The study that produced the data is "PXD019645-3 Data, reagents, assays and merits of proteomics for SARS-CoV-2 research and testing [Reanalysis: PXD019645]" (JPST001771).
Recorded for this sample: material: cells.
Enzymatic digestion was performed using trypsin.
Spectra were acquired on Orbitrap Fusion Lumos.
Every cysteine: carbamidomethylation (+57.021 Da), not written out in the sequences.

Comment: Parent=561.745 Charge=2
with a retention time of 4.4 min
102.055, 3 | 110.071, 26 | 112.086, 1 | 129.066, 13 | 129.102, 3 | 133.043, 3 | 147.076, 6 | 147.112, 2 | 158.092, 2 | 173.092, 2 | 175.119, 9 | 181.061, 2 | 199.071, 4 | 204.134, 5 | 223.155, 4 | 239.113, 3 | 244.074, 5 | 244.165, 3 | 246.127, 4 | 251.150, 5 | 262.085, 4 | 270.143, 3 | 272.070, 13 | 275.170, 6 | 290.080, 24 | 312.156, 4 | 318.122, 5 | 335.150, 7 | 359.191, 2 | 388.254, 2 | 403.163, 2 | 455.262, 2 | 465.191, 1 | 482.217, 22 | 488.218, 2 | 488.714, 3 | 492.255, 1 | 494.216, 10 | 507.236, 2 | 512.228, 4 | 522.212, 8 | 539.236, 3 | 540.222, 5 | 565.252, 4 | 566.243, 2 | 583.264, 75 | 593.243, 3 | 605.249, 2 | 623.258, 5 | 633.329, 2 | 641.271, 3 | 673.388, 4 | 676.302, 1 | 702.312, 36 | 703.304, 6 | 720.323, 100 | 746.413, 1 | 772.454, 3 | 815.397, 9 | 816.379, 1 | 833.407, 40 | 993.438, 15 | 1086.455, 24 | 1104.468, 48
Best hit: ECLHTFCR (0.99)
PTMs: only the fixed ones | Chemical formula: C46H71N15O14S2 | Explained intensity: 72% | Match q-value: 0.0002 | Precursor neutral mass: 1121.475 Da
Peak annotations: 102.055 (a1); 110.071 (imm(H)); 112.086 (imm(R-NH3)); 133.043 (imm(C(cam))); 158.092 (y1-NH3); 175.119 (y1); 223.155 (int LH-CO); 239.113 (int HT); 251.150 (int LH); 262.085 (a2); 272.070 (b2-H2O); 290.080 (b2); 318.122 (y2-NH3); 335.150 (y2); 403.163 (b3); 465.191 (y3-NH3); 482.217 (y3); 488.218 (y7-H2O 2+); 488.714 (y7-NH3 2+); 512.228 (a4); 522.212 (b4-H2O); 540.222 (b4); 565.252 (y4-H2O); 566.243 (y4-NH3); 583.264 (y4); 623.258 (b5-H2O); 641.271 (b5); 702.312 (y5-H2O); 720.323 (y5); 815.397 (y6-H2O); 816.379 (y6-NH3); 833.407 (y6); 993.438 (y7)